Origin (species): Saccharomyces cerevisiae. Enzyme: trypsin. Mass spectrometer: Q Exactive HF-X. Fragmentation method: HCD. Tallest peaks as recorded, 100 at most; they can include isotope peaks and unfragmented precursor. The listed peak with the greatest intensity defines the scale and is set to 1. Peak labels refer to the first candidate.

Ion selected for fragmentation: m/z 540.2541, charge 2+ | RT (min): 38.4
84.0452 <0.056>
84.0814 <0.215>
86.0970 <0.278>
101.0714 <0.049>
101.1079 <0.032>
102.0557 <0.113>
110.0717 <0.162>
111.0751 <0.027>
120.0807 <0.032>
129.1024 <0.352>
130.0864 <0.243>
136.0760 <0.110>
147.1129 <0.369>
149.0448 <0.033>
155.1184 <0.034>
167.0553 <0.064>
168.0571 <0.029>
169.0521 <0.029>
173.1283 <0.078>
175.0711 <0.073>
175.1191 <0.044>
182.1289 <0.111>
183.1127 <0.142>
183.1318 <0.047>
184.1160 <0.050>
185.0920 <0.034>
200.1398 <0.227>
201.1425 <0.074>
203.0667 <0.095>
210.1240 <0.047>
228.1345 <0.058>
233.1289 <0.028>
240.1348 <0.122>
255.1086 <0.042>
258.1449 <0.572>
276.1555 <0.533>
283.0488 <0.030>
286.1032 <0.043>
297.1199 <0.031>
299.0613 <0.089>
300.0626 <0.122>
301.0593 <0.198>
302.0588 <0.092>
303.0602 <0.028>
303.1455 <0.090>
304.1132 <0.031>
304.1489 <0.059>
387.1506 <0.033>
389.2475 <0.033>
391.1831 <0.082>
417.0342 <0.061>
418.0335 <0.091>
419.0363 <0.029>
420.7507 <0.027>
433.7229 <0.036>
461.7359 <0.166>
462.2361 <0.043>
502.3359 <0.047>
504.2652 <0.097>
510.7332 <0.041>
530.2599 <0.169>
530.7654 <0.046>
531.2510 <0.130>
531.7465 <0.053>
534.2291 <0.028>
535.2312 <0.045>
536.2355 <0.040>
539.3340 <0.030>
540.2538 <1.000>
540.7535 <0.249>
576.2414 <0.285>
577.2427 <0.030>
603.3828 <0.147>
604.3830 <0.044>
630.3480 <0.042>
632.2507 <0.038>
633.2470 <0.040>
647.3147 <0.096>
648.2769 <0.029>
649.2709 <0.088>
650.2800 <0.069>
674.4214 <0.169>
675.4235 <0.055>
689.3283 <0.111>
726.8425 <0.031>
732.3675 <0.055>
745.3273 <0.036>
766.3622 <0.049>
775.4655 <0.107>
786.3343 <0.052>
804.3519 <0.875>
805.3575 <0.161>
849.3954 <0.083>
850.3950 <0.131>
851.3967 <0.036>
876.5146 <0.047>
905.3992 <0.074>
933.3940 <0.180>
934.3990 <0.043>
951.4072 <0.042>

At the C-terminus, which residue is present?
That is lysine (K).

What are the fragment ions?
147.1129 (y(1)) | 276.1555 (y(2)) | 391.1831 (y(3)) | 504.2652 (y(4)) | 766.3622 (y(6)) | 461.7359 (y(7)++) | 576.2414 (b(4)) | 689.3283 (b(5)) | 804.3519 (b(6)) | 933.3940 (b(7)) | 129.1024 (y(1)-H2O) | 130.0864 (y(1)-NH3) | 258.1449 (y(2)-H2O) | 297.1199 (b(2)-NH3) | 905.3992 (a(7)) | 531.2510 (precursor-H2O++) | 540.2538 (precursor++) | 84.0452 (E-H2O immonium) | 84.0814 (K-NH3 immonium) | 86.0970 (L/I immonium) | 101.1079 (K immonium) | 102.0557 (E immonium) | 120.0807 (F immonium) | 462.2361 (y(7)++ isotope) | 540.7535 (precursor++ isotope) | 577.2427 (b(4) isotope) | 805.3575 (b(6) isotope) | 934.3990 (b(7) isotope)

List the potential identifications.
1) [Acetyl]-DRFDIDEK	high

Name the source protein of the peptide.
26S proteasome regulatory subunit RPN2 (RPN2, P32565), residues 87 to 94.